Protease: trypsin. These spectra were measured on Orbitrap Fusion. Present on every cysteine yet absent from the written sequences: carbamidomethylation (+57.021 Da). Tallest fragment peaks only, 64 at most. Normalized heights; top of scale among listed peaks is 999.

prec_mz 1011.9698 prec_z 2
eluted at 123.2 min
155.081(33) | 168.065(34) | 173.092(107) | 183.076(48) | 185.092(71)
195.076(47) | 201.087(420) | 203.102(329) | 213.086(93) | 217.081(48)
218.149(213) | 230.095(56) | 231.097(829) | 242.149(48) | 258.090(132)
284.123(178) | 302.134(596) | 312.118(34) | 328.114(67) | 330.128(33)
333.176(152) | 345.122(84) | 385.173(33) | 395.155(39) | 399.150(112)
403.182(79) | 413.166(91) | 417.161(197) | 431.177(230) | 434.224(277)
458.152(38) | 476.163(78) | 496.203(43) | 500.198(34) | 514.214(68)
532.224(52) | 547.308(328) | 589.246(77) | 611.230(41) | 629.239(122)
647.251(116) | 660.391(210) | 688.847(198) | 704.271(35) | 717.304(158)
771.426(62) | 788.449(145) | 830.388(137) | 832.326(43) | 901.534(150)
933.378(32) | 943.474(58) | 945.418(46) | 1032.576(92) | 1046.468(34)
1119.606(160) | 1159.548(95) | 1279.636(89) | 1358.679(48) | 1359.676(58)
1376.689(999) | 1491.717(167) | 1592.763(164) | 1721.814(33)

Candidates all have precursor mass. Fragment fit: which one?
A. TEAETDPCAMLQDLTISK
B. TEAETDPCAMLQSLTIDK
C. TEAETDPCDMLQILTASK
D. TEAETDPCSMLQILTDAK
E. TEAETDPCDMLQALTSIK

TEAETDPCSMLQILTDAK (D). Compare the matched b and y ions: 12 for A, 12 for B, 12 for C, 20 for D and 12 for E.

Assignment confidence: very high
Fragment matches: 173.092 [int(EA-28)]; 183.076 [int(EA-18)]; 201.087 [int(EA)]; 203.102 [a2]; 213.086 [b2-18]; 217.081 [int(TD)]; 218.149 [y2]; 230.095 [int(PC-28)]; 231.097 [b2]; 242.149 [int(LQ)]; 258.090 [int(PC)]; 284.123 [b3-18]; 302.134 [b3]; 312.118 [int(EAE-18)]; 330.128 [int(EAE)]; 333.176 [y3]; 345.122 [int(PCS)]; 403.182 [a4]; 413.166 [b4-18]; 417.161 [int(AETD)]; 431.177 [b4]; 434.224 [y4]; 476.163 [int(PCSM)]; 514.214 [b5-18]; 532.224 [b5]; 547.308 [y5]; 589.246 [int(PCSML)]; 629.239 [b6-18]; 647.251 [b6]; 660.391 [y6]; 688.847 [y12(2+)]; 717.304 [int(PCSMLQ)]; 771.426 [y7-17]; 788.449 [y7]; 901.534 [y8]; 1032.576 [y9]; 1119.606 [y10]; 1279.636 [y11]; 1358.679 [y12-18]; 1359.676 [y12-18 M+1]; 1376.689 [y12]; 1491.717 [y13]; 1592.763 [y14]; 1721.814 [y15]